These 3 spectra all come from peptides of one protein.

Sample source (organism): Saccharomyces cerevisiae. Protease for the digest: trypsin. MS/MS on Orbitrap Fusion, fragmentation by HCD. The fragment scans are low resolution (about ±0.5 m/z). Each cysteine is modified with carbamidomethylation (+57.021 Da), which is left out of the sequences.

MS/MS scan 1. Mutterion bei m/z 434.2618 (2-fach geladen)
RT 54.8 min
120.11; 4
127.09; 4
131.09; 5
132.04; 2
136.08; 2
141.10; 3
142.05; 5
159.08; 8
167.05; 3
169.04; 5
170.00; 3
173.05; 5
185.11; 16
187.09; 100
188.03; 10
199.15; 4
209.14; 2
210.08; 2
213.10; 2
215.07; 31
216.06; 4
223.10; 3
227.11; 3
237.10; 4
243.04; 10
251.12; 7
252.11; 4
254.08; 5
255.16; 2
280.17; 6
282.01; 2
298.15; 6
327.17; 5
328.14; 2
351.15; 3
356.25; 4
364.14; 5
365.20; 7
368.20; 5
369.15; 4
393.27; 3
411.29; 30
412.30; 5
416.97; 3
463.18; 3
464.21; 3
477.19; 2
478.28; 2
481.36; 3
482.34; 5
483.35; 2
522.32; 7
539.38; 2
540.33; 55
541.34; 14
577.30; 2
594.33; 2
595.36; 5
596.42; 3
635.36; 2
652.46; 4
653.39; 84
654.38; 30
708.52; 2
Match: DVIELLR(+10)
How sure: near certain, 99%
Competing matches: n/a
Assigned peaks: y1-H2O (167.05), y1 (185.11), a2 (187.09), b2 (215.07), y2-H2O (280.17), y2 (298.15), y3-H2O (393.27), y3 (411.29), y3 13C (412.30), y4-H2O (522.32), y4 (540.33), y4 13C (541.34), y5-H2O (635.36), y5 (653.39), y5 13C (654.38)

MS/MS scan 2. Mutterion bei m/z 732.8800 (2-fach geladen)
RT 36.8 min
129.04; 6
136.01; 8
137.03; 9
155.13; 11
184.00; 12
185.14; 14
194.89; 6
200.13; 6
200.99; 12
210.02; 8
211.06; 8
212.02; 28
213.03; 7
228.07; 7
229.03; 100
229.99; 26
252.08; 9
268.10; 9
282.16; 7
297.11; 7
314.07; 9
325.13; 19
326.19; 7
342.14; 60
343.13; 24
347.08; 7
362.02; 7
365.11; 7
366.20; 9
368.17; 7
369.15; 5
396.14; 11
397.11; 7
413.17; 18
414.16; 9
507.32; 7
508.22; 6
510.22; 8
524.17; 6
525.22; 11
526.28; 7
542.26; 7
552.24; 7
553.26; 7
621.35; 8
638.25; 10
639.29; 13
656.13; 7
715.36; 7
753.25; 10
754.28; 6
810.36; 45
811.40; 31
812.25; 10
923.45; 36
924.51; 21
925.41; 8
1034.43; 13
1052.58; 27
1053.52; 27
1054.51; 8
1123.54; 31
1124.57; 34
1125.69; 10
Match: NNLAELGDQNQIK(+8)
How sure: near certain, 99%
Competing matches: n/a
Assigned peaks: y1-H2O (137.03), y1 (155.13), a2 (200.99), b2-NH3 (212.02), b2 (229.03), y2 (268.10), a3 (314.07), b3-NH3 (325.13), b3 (342.14), y6-H2O^2 (368.17), b4-NH3 or y3 (396.14), b4 (413.17), y4 (510.22), b5-H2O (524.17), b5-NH3 (525.22), b5 (542.26), y5-NH3 (621.35), y5 or b6-NH3 (638.25), y6 (753.25), y7 (810.36), y8 (923.45), y8 13C (924.51), y9-H2O (1034.43), y9 (1052.58), y10 (1123.54)

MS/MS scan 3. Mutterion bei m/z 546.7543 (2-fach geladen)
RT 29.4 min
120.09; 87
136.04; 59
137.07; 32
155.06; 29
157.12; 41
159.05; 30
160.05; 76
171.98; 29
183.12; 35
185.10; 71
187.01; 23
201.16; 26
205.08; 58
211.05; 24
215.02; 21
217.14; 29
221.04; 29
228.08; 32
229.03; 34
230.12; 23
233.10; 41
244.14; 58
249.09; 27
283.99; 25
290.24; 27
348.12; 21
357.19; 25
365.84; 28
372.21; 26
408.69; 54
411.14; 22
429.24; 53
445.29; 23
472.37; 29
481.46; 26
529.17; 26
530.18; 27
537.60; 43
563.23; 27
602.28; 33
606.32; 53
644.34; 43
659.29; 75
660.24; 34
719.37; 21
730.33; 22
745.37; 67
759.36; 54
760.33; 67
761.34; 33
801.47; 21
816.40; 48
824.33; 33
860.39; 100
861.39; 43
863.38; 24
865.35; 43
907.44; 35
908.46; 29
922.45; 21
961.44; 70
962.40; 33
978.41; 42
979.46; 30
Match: MTDTNTPFR(+10)
How sure: near certain, 99%
Competing matches: n/a
Assigned peaks: imm F (120.09), y1 (185.10), a2 (205.08), b2-H2O (215.02), b2 (233.10), b3 (348.12), y3-H2O (411.14), y3 (429.24), y8-H2O^2 (472.37), y8^2 (481.46), y4 (530.18), p-H2O^2 (537.60), b5 (563.23), y5 (644.34), y6 (745.37), y7 (860.39), y7 13C (861.39), y8 (961.44), y8 13C (962.40)

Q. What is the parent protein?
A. General negative regulator of transcription subunit 1 (CDC39, P25655).